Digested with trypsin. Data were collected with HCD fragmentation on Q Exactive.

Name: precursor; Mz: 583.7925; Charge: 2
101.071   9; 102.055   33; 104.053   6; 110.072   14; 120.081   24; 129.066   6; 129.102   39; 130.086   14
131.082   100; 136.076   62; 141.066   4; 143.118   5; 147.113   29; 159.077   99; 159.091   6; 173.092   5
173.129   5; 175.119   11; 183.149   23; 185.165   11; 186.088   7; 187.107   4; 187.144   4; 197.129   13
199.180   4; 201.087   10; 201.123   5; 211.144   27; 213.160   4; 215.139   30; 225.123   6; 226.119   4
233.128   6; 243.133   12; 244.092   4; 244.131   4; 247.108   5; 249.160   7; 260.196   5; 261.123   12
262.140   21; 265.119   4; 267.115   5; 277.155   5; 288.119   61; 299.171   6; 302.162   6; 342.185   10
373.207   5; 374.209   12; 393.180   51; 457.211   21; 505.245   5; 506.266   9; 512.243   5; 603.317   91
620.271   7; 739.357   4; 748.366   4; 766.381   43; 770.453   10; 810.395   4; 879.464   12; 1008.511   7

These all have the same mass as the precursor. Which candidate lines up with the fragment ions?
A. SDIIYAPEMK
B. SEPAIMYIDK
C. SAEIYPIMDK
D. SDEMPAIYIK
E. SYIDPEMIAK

Selected: C, SAEIYPIMDK.

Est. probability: 0.99
Annotation: immonium E at 102.055; immonium M at 104.053; y1-H2O at 129.102; y1-NH3 at 130.086; a2 at 131.082; immonium Y at 136.076; b2-H2O at 141.066; y1 at 147.113; b2 at 159.077; internal AE-CO at 173.092; internal PI-CO at 183.149; internal AE at 201.087; internal PI at 211.144; internal EI-CO at 215.139; internal EI-H2O at 225.123; internal YP-CO at 233.128; internal EI at 243.133; y2-H2O at 244.131; internal IY-CO at 249.160; internal YP at 261.123; y2 at 262.140; internal IY at 277.155; b3 at 288.119; y5++ at 302.162; internal PIM at 342.185; internal IYP at 374.209; y3 at 393.180; internal PIMD at 457.211; internal YPIM at 505.245; y4 at 506.266; y5 at 603.317; y6-H2O at 748.366; y6 at 766.381; y7 at 879.464; y8 at 1008.511